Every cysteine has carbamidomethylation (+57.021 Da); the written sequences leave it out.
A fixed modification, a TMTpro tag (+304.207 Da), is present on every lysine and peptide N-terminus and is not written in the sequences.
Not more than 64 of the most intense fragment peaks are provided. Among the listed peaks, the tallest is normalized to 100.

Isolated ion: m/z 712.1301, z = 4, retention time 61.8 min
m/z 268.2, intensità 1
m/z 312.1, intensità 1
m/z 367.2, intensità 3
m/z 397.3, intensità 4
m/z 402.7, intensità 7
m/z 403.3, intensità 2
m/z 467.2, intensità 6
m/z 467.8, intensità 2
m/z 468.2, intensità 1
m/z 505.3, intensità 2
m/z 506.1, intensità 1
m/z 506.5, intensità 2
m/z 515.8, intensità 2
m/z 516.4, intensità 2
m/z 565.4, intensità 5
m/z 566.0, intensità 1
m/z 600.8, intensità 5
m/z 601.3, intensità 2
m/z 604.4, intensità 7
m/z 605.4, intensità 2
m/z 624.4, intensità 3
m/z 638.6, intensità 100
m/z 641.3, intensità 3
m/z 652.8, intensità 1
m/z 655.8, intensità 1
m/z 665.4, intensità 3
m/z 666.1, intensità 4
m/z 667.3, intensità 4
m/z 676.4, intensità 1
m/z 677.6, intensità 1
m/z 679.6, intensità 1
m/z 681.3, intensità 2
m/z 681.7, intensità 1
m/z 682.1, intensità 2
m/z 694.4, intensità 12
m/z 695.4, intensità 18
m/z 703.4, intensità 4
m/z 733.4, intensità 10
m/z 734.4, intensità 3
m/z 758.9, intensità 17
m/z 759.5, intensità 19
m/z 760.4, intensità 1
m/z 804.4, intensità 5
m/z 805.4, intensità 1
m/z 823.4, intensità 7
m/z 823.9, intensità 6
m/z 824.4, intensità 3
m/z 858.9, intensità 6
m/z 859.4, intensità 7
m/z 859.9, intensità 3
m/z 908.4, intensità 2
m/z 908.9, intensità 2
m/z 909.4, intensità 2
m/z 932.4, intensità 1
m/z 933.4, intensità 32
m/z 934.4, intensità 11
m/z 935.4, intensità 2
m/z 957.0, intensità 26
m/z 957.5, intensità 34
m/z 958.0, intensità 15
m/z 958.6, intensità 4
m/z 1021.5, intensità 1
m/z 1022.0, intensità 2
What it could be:
1. EAVEAEPVAEPVAEPVADAAPARPR | 0.90
Mods: only the fixed ones
Chemical formula: C118[13C]7H202N32[15N]2O41
Monoisotopic mass: 2844.4942 Da
Mass error: -1.0 ppm
Matched intensity: 54%
Cleavages seen: 8 of 24
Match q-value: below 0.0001
Protein: Ribonuclease E (KY5_2715c, A0A291Q8D8)
Species: Streptomyces formicae
Ions assigned:
m/z 667.3: y6
m/z 758.9: y15 2+
m/z 823.4: y16 2+
m/z 858.9: y17 2+
m/z 957.5: y19 2+
m/z 638.6: y19 3+
m/z 604.4: b3
m/z 733.4: b4
m/z 804.4: b5
m/z 933.4: b6
m/z 605.4: b3 isotope
m/z 734.4: b4 isotope
m/z 805.4: b5 isotope
m/z 934.4: b6 isotope

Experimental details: The specimen is from Streptomyces formicae. Conditions of this sample: material: whole-cell biomass; medium: SFM agar; time: 5 days growth. Digestion: trypsin. Spectra from Orbitrap Eclipse, fragmentation method CID. Low-resolution MS/MS; allow 0.5 m/z on fragment masses.